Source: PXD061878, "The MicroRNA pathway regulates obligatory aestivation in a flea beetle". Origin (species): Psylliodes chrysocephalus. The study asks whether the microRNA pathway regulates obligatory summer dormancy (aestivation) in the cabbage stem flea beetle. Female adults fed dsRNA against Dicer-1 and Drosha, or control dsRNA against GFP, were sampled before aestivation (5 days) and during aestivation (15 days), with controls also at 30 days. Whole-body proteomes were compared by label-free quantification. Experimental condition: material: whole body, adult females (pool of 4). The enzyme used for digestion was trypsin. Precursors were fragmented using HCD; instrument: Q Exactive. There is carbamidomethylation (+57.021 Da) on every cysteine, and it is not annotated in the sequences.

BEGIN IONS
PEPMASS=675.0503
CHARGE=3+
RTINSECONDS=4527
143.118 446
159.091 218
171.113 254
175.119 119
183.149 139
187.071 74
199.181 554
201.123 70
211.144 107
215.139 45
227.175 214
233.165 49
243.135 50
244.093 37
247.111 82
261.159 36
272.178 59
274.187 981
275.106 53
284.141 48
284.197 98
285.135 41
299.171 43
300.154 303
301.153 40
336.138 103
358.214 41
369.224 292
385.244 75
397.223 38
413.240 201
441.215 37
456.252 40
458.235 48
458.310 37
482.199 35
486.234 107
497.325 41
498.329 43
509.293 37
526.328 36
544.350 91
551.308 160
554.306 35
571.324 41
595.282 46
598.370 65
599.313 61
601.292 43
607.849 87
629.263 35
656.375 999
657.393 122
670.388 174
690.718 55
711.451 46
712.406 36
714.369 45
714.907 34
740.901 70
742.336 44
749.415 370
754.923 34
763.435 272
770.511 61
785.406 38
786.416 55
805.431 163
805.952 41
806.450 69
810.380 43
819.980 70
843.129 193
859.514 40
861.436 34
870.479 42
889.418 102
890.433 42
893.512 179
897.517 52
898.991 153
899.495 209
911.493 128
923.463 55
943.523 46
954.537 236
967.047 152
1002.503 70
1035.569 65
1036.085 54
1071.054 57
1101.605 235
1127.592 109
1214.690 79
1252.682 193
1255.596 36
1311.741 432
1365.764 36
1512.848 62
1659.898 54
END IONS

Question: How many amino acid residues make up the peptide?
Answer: Number of residues: 18.

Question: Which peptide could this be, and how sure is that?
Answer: ILGELWPLFGGELTKPPR
Assignment confidence: firm, 99%

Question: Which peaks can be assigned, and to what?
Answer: 143.118 (int LG-CO); 159.091 (imm. W); 171.113 (int LG); 175.119 (y1); 183.149 (int PL-CO); 187.071 (int GE); 199.181 (a2); 211.144 (int PL); 215.139 (int LT); 227.175 (b2); 233.165 (int LF-CO); 243.135 (int EL); 244.093 (int GGE); 261.159 (int LF); 284.141 (int WP); 284.197 (b3); 300.154 (int LGE); 358.214 (int PLF); 369.224 (y3); 385.244 (a4); 397.223 (int LWP); 413.240 (b4); 486.234 (int GELW); 497.325 (y4); 498.329 (a5); 526.328 (b5); 551.308 (y10++); 598.370 (y5); 607.849 (y11++); 656.375 (y12++); 711.451 (y6); 712.406 (b6); 740.901 (y13-NH3++); 749.415 (y13++); 805.952 (y14++); 806.450 (y14++ iso1); 870.479 (y15++); 897.517 (y8); 898.991 (y16++); 899.495 (y16++ iso1); 954.537 (y9); 1101.605 (y10); 1214.690 (y11); 1311.741 (y12)

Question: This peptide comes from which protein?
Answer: ATP-binding cassette sub-family D member 3 (PSYICH_LOCUS3571, A0A9P0G7I1), residues 482 to 499.

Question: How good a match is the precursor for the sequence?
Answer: m/z (calc) = 675.0507; error = -0.6 ppm.